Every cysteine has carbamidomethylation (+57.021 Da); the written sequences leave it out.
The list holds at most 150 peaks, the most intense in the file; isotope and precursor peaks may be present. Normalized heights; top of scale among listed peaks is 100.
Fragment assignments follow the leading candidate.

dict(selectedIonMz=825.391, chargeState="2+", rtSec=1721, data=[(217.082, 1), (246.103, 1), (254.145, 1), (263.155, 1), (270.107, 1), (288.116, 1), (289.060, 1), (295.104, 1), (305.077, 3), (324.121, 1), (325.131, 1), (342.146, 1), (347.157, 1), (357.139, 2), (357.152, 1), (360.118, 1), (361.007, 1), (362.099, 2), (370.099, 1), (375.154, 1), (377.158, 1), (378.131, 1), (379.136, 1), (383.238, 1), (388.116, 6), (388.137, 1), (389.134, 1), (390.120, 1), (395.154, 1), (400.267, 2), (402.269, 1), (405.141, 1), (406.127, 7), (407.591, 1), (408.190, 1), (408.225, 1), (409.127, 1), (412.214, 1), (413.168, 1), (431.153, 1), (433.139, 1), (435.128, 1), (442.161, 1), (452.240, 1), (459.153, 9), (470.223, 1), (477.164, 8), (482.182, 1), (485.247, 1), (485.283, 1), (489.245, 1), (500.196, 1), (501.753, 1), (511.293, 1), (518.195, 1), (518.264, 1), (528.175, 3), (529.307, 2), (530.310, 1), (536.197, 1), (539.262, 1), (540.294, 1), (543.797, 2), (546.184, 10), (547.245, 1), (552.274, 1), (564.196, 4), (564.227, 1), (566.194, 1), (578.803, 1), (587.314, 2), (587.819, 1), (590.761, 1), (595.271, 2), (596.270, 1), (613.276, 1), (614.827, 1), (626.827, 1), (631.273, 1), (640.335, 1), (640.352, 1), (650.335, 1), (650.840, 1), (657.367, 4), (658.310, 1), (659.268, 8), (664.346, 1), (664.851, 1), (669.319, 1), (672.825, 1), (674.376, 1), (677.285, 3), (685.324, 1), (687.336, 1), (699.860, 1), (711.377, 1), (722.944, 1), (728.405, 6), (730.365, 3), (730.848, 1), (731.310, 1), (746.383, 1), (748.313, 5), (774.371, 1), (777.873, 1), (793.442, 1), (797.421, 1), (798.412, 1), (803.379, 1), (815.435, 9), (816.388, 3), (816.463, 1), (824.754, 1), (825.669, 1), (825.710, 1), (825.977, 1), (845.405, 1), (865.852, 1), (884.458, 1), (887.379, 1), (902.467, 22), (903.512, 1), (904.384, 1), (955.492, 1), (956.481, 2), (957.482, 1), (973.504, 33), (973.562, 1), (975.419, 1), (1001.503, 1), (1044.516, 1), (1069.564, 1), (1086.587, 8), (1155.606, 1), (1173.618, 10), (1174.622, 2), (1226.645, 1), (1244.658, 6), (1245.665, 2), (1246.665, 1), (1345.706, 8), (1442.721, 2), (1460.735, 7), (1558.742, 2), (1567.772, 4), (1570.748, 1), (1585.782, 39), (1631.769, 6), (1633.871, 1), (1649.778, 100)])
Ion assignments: 217.082 is internal DT; 305.077 is b2; 378.131 is a3; 379.136 is a3 isotope; 383.238 is y3-NH3; 388.116 is b3-H2O; 400.267 is y3; 406.127 is b3; 408.225 is y7²⁺; 413.168 is b4-CH4SO; 459.153 is b4-H2O; 477.164 is b4; 485.247 is internal AQER; 500.196 is b5-CH4SO; 511.293 is y4-H2O; 529.307 is y4; 530.310 is y4 isotope; 536.197 is a5; 543.797 is y10²⁺; 546.184 is b5-H2O; 564.196 is b5; 578.803 is y11-NH3²⁺; 587.314 is y11²⁺; 587.819 is y11²⁺ isotope; 640.335 is y5-NH3; 657.367 is y5; 659.268 is b6-H2O; 664.346 is y13-H2O²⁺; 664.851 is y13-H2O²⁺ isotope; 677.285 is b6; 711.377 is y6-NH3; 728.405 is y6; 748.313 is b7; 797.421 is y7-H2O; 798.412 is y7-NH3; 815.435 is y7; 816.388 is prec-H2O²⁺; 884.458 is y8-H2O; 902.467 is y8; 955.492 is y9-H2O; 956.481 is y9-NH3; 957.482 is y9-NH3 isotope; 973.504 is y9; 1069.564 is y10-NH3; 1086.587 is y10; 1155.606 is y11-H2O; 1173.618 is y11; 1174.622 is y11 isotope; 1226.645 is y12-H2O; 1244.658 is y12; 1245.665 is y12 isotope; 1246.665 is y12 2nd isotope; 1345.706 is y13; 1442.721 is y14-H2O; 1460.735 is y14; 1649.778 is prec
Proposed peptide: [+42.0106]-M[+15.9949]DTASIASSAQERPK [confident, 99%]
Monoisotopic mass: 1648.7727 Da; Explained intensity: 75%; Bonds covered: 12 of 14; Measured neutral mass: 1648.767 Da

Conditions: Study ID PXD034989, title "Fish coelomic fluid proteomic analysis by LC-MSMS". Proteolytic enzyme: trypsin. The mass spectrometer used for acquisition was timsTOF Pro.